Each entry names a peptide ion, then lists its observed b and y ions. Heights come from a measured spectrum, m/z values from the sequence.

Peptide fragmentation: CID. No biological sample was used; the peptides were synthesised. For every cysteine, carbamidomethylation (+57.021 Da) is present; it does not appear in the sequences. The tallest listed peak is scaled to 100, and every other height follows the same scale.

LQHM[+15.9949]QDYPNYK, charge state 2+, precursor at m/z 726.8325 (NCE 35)
1306.552 | 5 = b10
1211.515 | 13 = y9
1143.489 | 3 = b9
1074.456 | 14 = y8
932.393 | 32 = b7
927.421 | 8 = y7
799.362 | 6 = y6
769.330 | 37 = b6
684.335 | 53 = y5
670.290 | 2 = y10 2+
654.303 | 8 = b5
606.261 | 100 = y9 2+
572.248 | 2 = b9 2+
537.732 | 3 = y8 2+
526.244 | 5 = b4
521.272 | 33 = y4
464.214 | 2 = y7 2+
424.219 | 3 = y3
379.209 | 7 = b3
310.176 | 2 = y2
242.150 | 2 = b2

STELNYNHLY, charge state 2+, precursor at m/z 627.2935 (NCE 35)
1072.506 | 34 = b9
1065.500 | 37 = y8
959.422 | 13 = b8
936.457 | 56 = y7
823.373 | 100 = y6
822.363 | 5 = b7
709.330 | 67 = y5
708.320 | 16 = b6
583.777 | 8 = y9 2+
546.267 | 61 = y4
545.257 | 25 = b5
536.757 | 65 = b9 2+
533.254 | 27 = y8 2+
480.215 | 7 = b8 2+
432.224 | 23 = y3
431.214 | 22 = b4
412.190 | 3 = y6 2+
318.130 | 30 = b3
295.165 | 9 = y2
189.087 | 5 = b2
182.081 | 9 = y1

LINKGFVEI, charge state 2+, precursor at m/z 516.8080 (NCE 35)
919.525 | 3 = y8
901.514 | 58 = b8
806.441 | 100 = y7
772.472 | 79 = b7
692.398 | 5 = y6
673.403 | 20 = b6
564.303 | 5 = y5
526.335 | 1 = b5
507.281 | 26 = y4
469.313 | 7 = b4
460.266 | 7 = y8 2+
451.261 | 61 = b8 2+
403.724 | 2 = y7 2+
386.739 | 5 = b7 2+
360.213 | 9 = y3
341.218 | 4 = b3
261.145 | 15 = y2
227.175 | 27 = b2

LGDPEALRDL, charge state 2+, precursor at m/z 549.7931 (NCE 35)
985.495 | 9 = y9
967.484 | 3 = b9
928.473 | 10 = y8
852.457 | 7 = b8
813.446 | 66 = y7
716.394 | 9 = y6
696.356 | 12 = b7
587.351 | 21 = y5
583.272 | 10 = b6
516.314 | 17 = y4
512.235 | 10 = b5
493.251 | 6 = y9 2+
484.246 | 18 = b9 2+
464.740 | 29 = y8 2+
426.732 | 4 = b8 2+
407.227 | 100 = y7 2+
403.230 | 20 = y3
383.193 | 2 = b4
286.140 | 27 = b3
247.129 | 3 = y2
171.113 | 3 = b2

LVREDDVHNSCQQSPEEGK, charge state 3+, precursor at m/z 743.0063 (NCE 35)
1263.527 | 17 = y11
1149.484 | 15 = y10
1078.528 | 3 = b9
1062.452 | 9 = y9
1040.953 | 7 = b18 2+
1012.442 | 26 = b17 2+
964.485 | 13 = b8
947.921 | 18 = b16 2+
929.879 | 2 = y16 2+
902.421 | 5 = y8
834.873 | 20 = b14 2+
827.426 | 28 = b7
807.844 | 5 = y14 2+
791.357 | 17 = b13 2+
774.363 | 5 = y7
750.331 | 11 = y13 2+
728.357 | 100 = b6
727.328 | 10 = b12 2+
700.797 | 11 = y12 2+
663.299 | 5 = b11 2+
646.304 | 19 = y6
632.267 | 8 = y11 2+
613.330 | 9 = b5
583.283 | 10 = b10 2+
575.246 | 2 = y10 2+
559.272 | 25 = y5
539.767 | 19 = b9 2+
531.730 | 1 = y9 2+
482.746 | 15 = b8 2+
462.219 | 1 = y4
369.261 | 2 = b3
333.177 | 6 = y3

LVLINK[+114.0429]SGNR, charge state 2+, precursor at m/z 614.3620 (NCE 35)
1053.605 | 3 = b9
1015.564 | 28 = y8
939.562 | 2 = b8
902.480 | 39 = y7
882.541 | 7 = b7
795.509 | 15 = b6
789.396 | 75 = y6
675.353 | 24 = y5
557.820 | 42 = y9 2+
553.371 | 6 = b5
508.286 | 100 = y8 2+
470.285 | 3 = b8 2+
451.744 | 14 = y7 2+
439.328 | 10 = b4
433.215 | 36 = y4
395.202 | 10 = y6 2+
346.183 | 13 = y3
326.244 | 32 = b3
289.162 | 3 = y2
213.160 | 23 = b2
175.119 | 1 = y1

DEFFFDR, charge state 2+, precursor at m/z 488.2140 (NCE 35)
801.309 | 2 = b6
731.351 | 100 = y5
686.282 | 3 = b5
584.283 | 59 = y4
539.214 | 17 = b4
437.214 | 34 = y3
392.145 | 31 = b3
366.179 | 8 = y5 2+
290.146 | 5 = y2
245.077 | 53 = b2
175.119 | 1 = y1

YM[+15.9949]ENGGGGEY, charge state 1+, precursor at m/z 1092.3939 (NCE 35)
929.331 | 11 = y9
911.320 | 100 = b9
782.277 | 73 = b8
725.256 | 11 = b7
668.234 | 17 = b6
653.253 | 34 = y7
611.213 | 16 = b5
554.192 | 29 = b4
539.210 | 17 = y6
482.188 | 3 = y5
440.149 | 10 = b3
425.167 | 3 = y4
368.145 | 3 = y3
311.124 | 1 = y2

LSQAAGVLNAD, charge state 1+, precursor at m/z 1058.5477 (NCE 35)
945.464 | 1 = y10
925.510 | 100 = b10
858.432 | 8 = y9
854.473 | 31 = b9
740.430 | 32 = b8
730.373 | 11 = y8
659.336 | 14 = y7
627.346 | 33 = b7
588.299 | 9 = y6
531.277 | 1 = y5
528.278 | 3 = b6
471.256 | 1 = b5

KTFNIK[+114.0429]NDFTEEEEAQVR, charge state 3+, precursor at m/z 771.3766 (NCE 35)
1581.754 | 1 = b12
1466.639 | 4 = y12
1452.712 | 2 = b11
1352.596 | 6 = y11
1323.669 | 6 = b10
1237.570 | 12 = y10
1222.621 | 13 = b9
1092.514 | 49 = y17 2+
1090.501 | 58 = y9
1075.553 | 23 = b8
1069.505 | 24 = b17 2+
1041.990 | 7 = y16 2+
1019.971 | 29 = b16 2+
989.453 | 75 = y8
968.456 | 8 = y15 2+
960.526 | 11 = b7
955.942 | 28 = b15 2+
920.423 | 23 = b14 2+
911.434 | 19 = y14 2+
860.411 | 94 = y7
855.902 | 43 = b13 2+
854.892 | 38 = y13 2+
846.483 | 37 = b6
791.381 | 23 = b12 2+
733.823 | 44 = y12 2+
731.368 | 100 = y6
726.859 | 43 = b11 2+
676.802 | 5 = y11 2+
662.338 | 28 = b10 2+
619.288 | 28 = y10 2+
611.814 | 17 = b9 2+
604.345 | 76 = b5
602.326 | 84 = y5
545.754 | 5 = y9 2+
538.280 | 13 = b8 2+
495.230 | 3 = y8 2+
491.261 | 6 = b4
480.767 | 4 = b7 2+
473.283 | 61 = y4
430.709 | 2 = y7 2+
423.745 | 3 = b6 2+
402.246 | 26 = y3
377.218 | 9 = b3
366.188 | 2 = y6 2+
274.187 | 11 = y2
230.150 | 2 = b2

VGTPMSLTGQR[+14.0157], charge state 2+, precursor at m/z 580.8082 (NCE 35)
972.482 | 2 = b10
903.472 | 23 = y8
806.419 | 6 = y7
787.402 | 1 = b8
686.354 | 3 = b7
675.378 | 13 = y6
588.346 | 4 = y5
573.270 | 2 = b6
531.274 | 4 = y10 2+
502.763 | 20 = y9 2+
486.238 | 3 = b5
475.262 | 13 = y4
452.239 | 100 = y8 2+
374.215 | 8 = y3
317.193 | 2 = y2
258.145 | 4 = b3
189.135 | 2 = y1

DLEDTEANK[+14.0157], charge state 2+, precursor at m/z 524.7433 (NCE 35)
888.358 | 3 = b8
820.368 | 100 = y7
774.315 | 5 = b7
703.278 | 6 = b6
691.326 | 64 = y6
576.299 | 18 = y5
574.235 | 9 = b5
475.251 | 13 = y4
473.188 | 15 = b4
467.230 | 4 = y8 2+
410.688 | 14 = y7 2+
358.161 | 21 = b3
346.208 | 14 = y3
288.653 | 1 = y5 2+
275.171 | 6 = y2
229.118 | 40 = b2
161.128 | 1 = y1